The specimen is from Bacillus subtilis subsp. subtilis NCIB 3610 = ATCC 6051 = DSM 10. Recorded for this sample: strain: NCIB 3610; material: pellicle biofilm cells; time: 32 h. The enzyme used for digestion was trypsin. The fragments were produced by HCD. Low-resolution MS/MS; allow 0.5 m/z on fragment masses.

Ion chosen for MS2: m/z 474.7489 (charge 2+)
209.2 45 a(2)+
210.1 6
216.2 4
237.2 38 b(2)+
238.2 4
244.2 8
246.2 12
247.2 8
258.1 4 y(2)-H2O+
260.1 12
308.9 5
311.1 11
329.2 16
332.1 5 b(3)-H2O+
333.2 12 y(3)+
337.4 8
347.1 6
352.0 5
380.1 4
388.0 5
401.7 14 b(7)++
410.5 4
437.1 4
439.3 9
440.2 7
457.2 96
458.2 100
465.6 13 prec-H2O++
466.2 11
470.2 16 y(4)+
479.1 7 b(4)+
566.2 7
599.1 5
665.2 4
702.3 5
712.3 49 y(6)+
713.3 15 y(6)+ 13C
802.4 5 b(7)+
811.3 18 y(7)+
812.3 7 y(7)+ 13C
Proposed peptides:
1. HVLEHGEK, 99%
Modified residues: none; Calculated mass: 947.4825 Da; Precursor error: +0.8 ppm; Share of listed intensity explained: 40%; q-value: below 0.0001; Order not fixed by the main ion series: L3-E4, G6-E7